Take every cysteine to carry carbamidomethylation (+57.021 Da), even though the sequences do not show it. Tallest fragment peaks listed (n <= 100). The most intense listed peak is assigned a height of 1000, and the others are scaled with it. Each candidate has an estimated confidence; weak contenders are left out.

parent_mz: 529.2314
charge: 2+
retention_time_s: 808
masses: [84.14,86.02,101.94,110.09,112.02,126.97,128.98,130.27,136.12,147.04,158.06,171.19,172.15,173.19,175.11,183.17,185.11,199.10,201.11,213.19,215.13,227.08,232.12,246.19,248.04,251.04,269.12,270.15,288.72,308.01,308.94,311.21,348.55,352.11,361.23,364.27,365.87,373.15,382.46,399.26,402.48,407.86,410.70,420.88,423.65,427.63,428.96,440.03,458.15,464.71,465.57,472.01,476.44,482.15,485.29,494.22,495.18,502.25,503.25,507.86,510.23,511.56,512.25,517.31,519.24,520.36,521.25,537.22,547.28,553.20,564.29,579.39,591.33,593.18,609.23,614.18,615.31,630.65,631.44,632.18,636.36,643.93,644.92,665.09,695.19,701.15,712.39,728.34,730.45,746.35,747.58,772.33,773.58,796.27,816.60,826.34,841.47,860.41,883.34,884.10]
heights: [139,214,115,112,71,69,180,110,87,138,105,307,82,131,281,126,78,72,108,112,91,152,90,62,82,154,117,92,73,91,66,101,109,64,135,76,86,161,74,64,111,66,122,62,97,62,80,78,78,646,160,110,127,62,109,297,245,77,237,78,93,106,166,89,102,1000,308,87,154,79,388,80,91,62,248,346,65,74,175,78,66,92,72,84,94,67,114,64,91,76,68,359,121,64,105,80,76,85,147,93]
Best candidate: ERYDMMGR, 0.90
Mods: none
Molecular formula: C42H68N14O14S2
Intensity explained: 14%
Backbone bonds with an ion: 6 of 7
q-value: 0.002
Protein: Disintegrin and metalloproteinase domain-containing protein 9 (ADAM9, Q13443)
Protein positions: 223-230
Neutral mass: 1056.448 Da
Peak assignments: [(269.12, "b(2)-NH3"), (464.71, "y(7)^2+"), (494.22, "y(4)"), (609.23, "y(5)"), (772.33, "y(6)"), (826.34, "b(6)"), (883.34, "b(7)")]

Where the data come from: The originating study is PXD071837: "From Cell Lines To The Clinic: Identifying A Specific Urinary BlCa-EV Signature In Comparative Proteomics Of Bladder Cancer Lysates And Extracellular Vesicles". Taxon: Homo sapiens. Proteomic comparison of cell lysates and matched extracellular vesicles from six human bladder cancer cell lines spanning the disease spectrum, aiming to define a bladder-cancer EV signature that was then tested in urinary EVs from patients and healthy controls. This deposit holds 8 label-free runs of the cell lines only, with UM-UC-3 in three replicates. The digestion used trypsin. Which instrument and fragmentation? Orbitrap Eclipse and HCD.